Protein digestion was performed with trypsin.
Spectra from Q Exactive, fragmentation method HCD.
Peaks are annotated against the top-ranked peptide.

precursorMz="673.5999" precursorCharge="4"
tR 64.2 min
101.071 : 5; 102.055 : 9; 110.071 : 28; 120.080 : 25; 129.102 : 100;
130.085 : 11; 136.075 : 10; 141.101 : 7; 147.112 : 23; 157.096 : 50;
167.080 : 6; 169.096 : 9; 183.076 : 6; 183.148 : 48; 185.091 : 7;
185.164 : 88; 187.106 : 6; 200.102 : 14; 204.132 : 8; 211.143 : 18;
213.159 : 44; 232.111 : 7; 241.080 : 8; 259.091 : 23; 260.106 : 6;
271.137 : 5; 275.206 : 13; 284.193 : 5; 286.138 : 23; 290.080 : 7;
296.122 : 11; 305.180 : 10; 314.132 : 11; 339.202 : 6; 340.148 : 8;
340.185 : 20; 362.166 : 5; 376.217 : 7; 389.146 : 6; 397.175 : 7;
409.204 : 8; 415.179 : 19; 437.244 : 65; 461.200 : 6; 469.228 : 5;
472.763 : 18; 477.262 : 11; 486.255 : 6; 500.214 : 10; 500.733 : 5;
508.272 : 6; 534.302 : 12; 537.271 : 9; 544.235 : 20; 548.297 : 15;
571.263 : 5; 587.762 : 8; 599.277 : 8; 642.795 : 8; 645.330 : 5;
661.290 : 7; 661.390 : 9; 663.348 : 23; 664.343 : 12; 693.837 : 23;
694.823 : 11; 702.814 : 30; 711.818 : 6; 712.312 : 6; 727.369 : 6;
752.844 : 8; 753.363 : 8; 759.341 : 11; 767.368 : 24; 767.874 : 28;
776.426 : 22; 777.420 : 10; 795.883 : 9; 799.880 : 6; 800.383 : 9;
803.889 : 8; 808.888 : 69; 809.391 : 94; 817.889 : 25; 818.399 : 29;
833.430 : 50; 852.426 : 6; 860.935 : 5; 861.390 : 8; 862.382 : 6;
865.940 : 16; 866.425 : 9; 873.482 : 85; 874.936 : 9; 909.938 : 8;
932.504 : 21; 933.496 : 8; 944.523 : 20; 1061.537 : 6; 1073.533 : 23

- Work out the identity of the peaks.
  - 129.102: y1-18
- 809.391: b15-17^2+
- 185.164: a2
- 873.482: y7
- 808.888: b15-18^2+
- 437.244: y7^2+
- 157.096: int. PS-28
- 183.148: int. PI-28
- 213.159: b2
- 767.874: b14^2+ iso1
- 110.071: H immonium
- 120.080: F immonium
- 817.889: b15^2+
- 767.368: b14^2+
- 147.112: y1
- 1073.533: b10
- 663.348: y5
- 693.837: b13^2+
- 776.426: y6
- 340.185: int. PIE
- 944.523: y8
- 472.763: y8^2+
- 211.143: int. PI
- 200.102: int. AQ
- 275.206: y2
- 534.302: y4
- 130.085: y1-17
- 296.122: int. PSE-18
- 314.132: int. PSE
- 500.214: int. PIEC[+57.0215]
- 102.055: E immonium
- 537.271: b10^2+
- 169.096: int. AP
- 185.091: int. PS
- 232.111: int. C[+57.0215]V-28
- 290.080: int. EC[+57.0215]
- 141.101: int. AP-28
- 461.200: int. PSEF
- 167.080: int. PS-18
- 389.146: int. EC[+57.0215]V
- 260.106: int. C[+57.0215]V
- 284.193: b3
- 101.071: Q immonium
- 645.330: y5-18
- 271.137: int. AQA

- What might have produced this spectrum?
  IVAQATHSQHPSEFTIAPIEC[+57.0215]VKK
Match confidence: confident, 99%

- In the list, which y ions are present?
  y1, y2, y4, y5, y6, y7 and y8.

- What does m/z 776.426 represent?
  The ion at m/z 776.426 is y6, corresponding to the last 6 residues (IECVKK), charge 1+.

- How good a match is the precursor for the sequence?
  -5.4 ppm, based on a calculated m/z of 673.6035.